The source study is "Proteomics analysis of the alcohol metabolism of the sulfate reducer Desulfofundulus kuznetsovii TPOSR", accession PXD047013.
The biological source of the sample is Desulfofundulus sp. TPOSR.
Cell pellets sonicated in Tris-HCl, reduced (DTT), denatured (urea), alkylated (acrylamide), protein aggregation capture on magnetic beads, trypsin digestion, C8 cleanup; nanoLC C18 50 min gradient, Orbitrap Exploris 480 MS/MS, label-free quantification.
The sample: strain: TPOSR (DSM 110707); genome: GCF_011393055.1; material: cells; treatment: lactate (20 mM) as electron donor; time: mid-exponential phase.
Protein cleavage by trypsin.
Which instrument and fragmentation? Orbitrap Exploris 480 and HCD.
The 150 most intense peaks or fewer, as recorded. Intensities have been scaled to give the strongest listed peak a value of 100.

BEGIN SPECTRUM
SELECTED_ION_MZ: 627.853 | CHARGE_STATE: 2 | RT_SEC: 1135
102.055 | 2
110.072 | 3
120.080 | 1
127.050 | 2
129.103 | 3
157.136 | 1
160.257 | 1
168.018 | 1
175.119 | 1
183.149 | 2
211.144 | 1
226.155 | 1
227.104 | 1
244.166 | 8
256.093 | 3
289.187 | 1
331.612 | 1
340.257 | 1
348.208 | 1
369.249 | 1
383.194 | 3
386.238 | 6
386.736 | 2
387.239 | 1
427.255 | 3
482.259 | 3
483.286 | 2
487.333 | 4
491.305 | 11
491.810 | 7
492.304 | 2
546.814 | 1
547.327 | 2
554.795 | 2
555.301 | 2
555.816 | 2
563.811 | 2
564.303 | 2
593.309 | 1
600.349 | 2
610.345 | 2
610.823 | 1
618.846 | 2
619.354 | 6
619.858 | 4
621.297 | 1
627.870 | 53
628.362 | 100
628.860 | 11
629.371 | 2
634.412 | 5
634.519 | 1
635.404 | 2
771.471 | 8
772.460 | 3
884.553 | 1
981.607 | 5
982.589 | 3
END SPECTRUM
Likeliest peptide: GSEPIHFALRK
Certainty: firm, 99%
Modified residues: none
Elemental formula: C57H91N17O15
Backbone bonds with an ion: 7 of 10
Protein match: NADH-quinone oxidoreductase subunit E (SAMN02745219_02956, A0A1M6KRI9)
Residues: 90-100
Observed mass: 1253.691 Da
Labelled peaks:
- 487.333: y4
- 634.412: y5
- 771.471: y6
- 386.238: y6^2
- 884.553: y7
- 981.607: y8
- 491.305: y8^2
- 555.816: y9^2
- 621.297: b6
- 554.795: b10^2
- 129.103: y1-18
- 546.814: y9-18^2
- 127.050: b2-18
- 256.093: b3-18
- 593.309: a6
- 618.846: precursor-18^2
- 183.149: int(PI-28)
- 211.144: int(PI)
- 227.104: int(EP)
- 348.208: int(PIH)
- 102.055: imm. E
- 110.072: imm. H
- 120.080: imm. F
- 491.810: y8^2+i
- 555.301: b10^2+i